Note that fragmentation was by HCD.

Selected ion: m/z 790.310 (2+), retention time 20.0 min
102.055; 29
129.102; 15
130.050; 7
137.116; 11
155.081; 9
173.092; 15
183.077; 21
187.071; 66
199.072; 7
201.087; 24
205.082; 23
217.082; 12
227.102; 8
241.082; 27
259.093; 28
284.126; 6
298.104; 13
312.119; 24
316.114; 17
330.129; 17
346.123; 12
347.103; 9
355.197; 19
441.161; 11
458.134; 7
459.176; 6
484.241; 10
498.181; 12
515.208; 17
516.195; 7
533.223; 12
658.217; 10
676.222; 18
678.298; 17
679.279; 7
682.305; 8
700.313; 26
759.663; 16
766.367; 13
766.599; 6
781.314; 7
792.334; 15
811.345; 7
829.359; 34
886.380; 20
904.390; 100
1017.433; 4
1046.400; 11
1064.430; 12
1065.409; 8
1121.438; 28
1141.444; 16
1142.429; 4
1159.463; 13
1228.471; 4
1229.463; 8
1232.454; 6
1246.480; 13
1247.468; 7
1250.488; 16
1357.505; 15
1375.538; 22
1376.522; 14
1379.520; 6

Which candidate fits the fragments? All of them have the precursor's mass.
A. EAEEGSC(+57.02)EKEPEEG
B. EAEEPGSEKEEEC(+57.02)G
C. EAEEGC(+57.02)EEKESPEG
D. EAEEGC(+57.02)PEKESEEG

Chosen: D (EAEEGC(+57.02)PEKESEEG). Totals of matched b and y ions: 11 for A, 6 for B, 12 for C and 15 for D.

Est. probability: 99%
Fragment ions: a1 at 102.055 | a2 at 173.092 | b2-H2O at 183.077 | y2-H2O at 187.071 | internal ES-H2O at 199.072 | b2 at 201.087 | y2 at 205.082 | internal ES at 217.082 | internal PE at 227.102 | internal EE-H2O at 241.082 | internal EE at 259.093 | b3-H2O at 312.119 | y3-H2O at 316.114 | b3 at 330.129 | internal ESE at 346.123 | internal EGC(+57.02) at 347.103 | internal PEK at 355.197 | b4-H2O at 441.161 | b4 at 459.176 | internal PEKE at 484.241 | b5-H2O at 498.181 | b5 at 516.195 | b6-H2O at 658.217 | b6 at 676.222 | y6 at 678.298 | internal PEKESE at 700.313 | precursor-H2O^2+ at 781.314 | y8-H2O at 886.380 | y8 at 904.390 | y9-H2O at 1046.400 | y9 at 1064.430 | y10 at 1121.438 | b10-H2O at 1141.444 | b10-NH3 at 1142.429 | b10 at 1159.463 | b11-H2O at 1228.471 | b11-NH3 at 1229.463 | y11-H2O at 1232.454 | b11 at 1246.480 | y11 at 1250.488 | b12-H2O at 1357.505 | b12 at 1375.538 | y12 at 1379.520